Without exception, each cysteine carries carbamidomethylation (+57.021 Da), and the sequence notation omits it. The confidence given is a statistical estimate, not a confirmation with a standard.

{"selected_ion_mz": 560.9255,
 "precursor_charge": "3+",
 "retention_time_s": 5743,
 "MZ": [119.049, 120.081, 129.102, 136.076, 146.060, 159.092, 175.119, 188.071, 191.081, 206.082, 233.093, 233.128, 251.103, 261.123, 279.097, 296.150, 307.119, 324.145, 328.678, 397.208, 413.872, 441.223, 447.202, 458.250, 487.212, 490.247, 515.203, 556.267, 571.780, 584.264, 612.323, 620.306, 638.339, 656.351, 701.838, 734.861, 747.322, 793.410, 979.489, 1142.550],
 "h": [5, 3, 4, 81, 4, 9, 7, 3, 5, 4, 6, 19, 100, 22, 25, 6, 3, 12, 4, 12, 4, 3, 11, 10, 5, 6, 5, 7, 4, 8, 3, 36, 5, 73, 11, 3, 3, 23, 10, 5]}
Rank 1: DYYPYWHPTPWR
ID confidence: confident, 99%
Elemental formula: C84H101N19O19 | Calculated monoisotopic mass: 1679.7521 Da | Explained intensity: 90% | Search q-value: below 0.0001 | Source protein: Protein DD3-3 (NEMVEDRAFT_v1g100529, A7S197) | Location: 174-185 | Species: Nematostella vectensis
Identified fragments: 136.08 immonium Y, 159.09 immonium W, 175.12 y1, 233.13 YP-CO internal, 251.10 a2, 261.12 YP internal, 279.10 b2, 296.15 WH-CO internal, 324.15 WH internal, 328.68 y5++, 397.21 y6++, 413.87 y9+++, 441.22 y3-NH3, 447.20 PYW internal, 458.25 y3, 487.21 YWH internal, 490.25 y7++, 571.78 y8++, 584.26 PYWH internal, 620.31 y9++, 638.34 y5-H2O, 656.35 y5, 701.84 y10++, 793.41 y6, 979.49 y7, 1142.55 y8

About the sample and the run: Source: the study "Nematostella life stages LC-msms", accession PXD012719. The sample was obtained from Nematostella vectensis. The protein sample was treated with trypsin for digestion. Instrument = Q Exactive; fragmentation = HCD.